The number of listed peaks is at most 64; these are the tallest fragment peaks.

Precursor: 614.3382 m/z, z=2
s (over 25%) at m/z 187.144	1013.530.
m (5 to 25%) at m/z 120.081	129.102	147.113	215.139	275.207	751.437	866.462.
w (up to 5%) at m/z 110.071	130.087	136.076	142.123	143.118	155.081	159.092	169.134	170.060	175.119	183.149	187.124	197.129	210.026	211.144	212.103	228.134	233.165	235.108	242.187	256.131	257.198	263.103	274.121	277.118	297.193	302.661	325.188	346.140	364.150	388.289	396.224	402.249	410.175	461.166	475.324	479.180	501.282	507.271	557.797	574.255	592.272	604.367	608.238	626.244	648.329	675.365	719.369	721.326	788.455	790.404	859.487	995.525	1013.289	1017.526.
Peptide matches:
- TIFDFESIKK, 90%
Formula: C58H90N12O17; Theoretical neutral mass: 1226.6547 Da; Mass error: +5.8 ppm; Explained intensity: 72%; Order not shown by the fragments: T1-I2
Peak labels: F immonium at 120.081, y1-H2O at 129.102, y1-NH3 at 130.087, y1 at 147.113, a2 at 187.144, b2-H2O at 197.129, b2 at 215.139, int FD-CO at 235.108, int IK at 242.187, y2-H2O at 257.198, int FD at 263.103, y2 at 275.207, int FE at 277.118, int FES-H2O at 346.140, int FES at 364.150, y3 at 388.289, y4 at 475.324, int DFES at 479.180, y8 2+ at 507.271, y5 at 604.367, y6 at 751.437, y7 at 866.462, y8-H2O at 995.525, y8 at 1013.530

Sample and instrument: The sample was prepared from Brachypodium distachyon. Sample details: material: leaf; health: healthy; extract: co-immunoprecipitation eluate, in-gel trypsin digest. The protease used was trypsin. Fragmentation: HCD; instrument: Q Exactive HF.